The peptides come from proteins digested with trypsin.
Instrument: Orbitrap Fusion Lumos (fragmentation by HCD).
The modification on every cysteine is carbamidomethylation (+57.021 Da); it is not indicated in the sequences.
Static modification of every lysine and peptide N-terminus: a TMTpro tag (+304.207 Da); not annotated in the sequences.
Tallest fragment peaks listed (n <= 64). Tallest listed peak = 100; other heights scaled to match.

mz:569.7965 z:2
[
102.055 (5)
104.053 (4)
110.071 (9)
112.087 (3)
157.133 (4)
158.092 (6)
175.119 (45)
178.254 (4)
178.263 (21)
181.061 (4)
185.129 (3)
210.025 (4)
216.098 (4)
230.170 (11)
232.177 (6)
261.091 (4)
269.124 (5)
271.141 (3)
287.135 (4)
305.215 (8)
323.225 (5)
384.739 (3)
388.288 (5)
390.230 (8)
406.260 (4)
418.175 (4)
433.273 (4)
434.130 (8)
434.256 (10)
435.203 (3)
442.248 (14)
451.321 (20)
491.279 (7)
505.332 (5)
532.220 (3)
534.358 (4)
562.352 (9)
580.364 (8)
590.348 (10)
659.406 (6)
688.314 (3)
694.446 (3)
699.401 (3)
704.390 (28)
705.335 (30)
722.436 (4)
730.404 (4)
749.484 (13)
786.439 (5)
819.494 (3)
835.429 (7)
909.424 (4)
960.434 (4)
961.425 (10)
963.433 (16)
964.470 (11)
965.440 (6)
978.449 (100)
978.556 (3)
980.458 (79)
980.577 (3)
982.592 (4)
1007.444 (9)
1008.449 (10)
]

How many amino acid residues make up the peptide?
The peptide is 7 residues long.

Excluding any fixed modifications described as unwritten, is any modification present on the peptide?
No, nothing to report.

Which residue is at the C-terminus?
R = arginine.

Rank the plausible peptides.
EGVNMER (prob. 98%)

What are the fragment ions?
  175.119 y(1)
  705.335 y(6)
  704.390 b(4)
  964.470 b(6)
  434.256 b(1)
  590.348 b(3)
  562.352 a(3)
  305.215 cleaved tag
  835.429 b(5)
  491.279 b(2)
  158.092 y(1)-NH3
  102.055 imm(E)
  104.053 imm(M)
  287.135 y(2)-NH3
  406.260 a(1)
  418.175 y(3)-NH3
  435.203 y(3)
  532.220 y(4)-NH3
  271.141 int(GVN)
  688.314 y(6)-NH3
  112.087 imm(R-NH3)

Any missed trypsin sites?
No missed sites.

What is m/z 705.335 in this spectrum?
mz=705.335; ion=y(6); description=the last 6 residues (GVNMER), charge 1+

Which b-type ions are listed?
b1, b2, b3, b4, b5 and b6.

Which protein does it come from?
Electron transfer flavoprotein-ubiquinone oxidoreductase, mitochondrial (Etfdh, Q921G7), residues 57 to 63.